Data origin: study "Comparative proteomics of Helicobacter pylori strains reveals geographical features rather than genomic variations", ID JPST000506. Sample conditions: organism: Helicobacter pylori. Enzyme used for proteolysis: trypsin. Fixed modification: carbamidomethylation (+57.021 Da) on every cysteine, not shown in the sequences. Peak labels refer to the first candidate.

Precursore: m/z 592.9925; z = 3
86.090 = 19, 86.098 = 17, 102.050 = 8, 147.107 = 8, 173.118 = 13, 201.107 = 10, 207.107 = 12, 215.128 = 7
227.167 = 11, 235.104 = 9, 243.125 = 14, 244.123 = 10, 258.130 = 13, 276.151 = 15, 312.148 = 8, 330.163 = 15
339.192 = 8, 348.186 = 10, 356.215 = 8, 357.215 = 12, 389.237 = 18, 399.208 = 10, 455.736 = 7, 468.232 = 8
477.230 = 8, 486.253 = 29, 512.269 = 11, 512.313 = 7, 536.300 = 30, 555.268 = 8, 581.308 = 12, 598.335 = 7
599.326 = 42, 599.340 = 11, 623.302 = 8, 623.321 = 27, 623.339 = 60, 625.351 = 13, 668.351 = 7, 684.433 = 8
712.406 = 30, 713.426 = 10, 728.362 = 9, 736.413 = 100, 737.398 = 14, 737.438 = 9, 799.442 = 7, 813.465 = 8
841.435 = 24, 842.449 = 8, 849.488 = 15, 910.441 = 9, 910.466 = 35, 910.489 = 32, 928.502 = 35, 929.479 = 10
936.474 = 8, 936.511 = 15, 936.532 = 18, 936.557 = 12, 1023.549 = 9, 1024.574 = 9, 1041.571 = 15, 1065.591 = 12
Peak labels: y(2) +EK 276.151, y(3) +L 389.237, y(4) +F 536.300, y(5) +S 623.339, y(6) +I 736.413, y(7) +L 849.488, y(8) +S 936.532, y(9) +E 1065.591, b(2) +DK 244.123, b(3) +L 357.215, b(4) +E 486.253, b(5) +I 599.340, b(6) +L 712.406, b(8) +ES 928.502, b(9) +L 1041.571, b(8)-H2O 910.489, b(8)-H2O++ 455.736, b(9)-H2O 1023.549, b(9)-NH3 1024.574, int SF 235.104, int LES 330.163, int LEI 356.215, int SFLE 477.230, immonium L/I 86.098
Peptide: DKLEILESLISFLEK (prob. 0.50); alternatively DKLEILESIISFLEK (prob. 0.50)
Precursor neutral mass: 1775.956 Da